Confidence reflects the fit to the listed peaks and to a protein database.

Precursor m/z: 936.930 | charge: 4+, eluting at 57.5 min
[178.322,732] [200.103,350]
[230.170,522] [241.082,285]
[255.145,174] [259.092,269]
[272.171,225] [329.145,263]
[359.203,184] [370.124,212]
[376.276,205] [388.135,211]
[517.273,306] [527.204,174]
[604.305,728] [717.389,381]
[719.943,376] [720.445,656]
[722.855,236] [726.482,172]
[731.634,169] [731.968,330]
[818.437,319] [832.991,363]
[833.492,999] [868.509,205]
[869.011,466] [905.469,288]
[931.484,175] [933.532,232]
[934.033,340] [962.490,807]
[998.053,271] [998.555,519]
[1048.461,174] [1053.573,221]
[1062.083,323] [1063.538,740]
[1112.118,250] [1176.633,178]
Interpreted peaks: none
ID: unidentified
Precursor neutral mass: 3743.691 Da

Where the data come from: Sampled organism(s): Mus musculus. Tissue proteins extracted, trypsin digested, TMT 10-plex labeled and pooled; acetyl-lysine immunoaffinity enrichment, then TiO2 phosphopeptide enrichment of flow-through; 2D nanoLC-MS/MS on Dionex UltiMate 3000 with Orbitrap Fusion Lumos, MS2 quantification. The sample: strain: C57BL/6J; material: quadriceps muscle; extract: TiO2 phosphopeptide enrichment (acetyl-lysine flow-through); sex: male; mixed groups: young, aged, aged + Corylin, pooled reference. Enzymatic digestion was performed using trypsin. MS instrument: Orbitrap Fusion Lumos.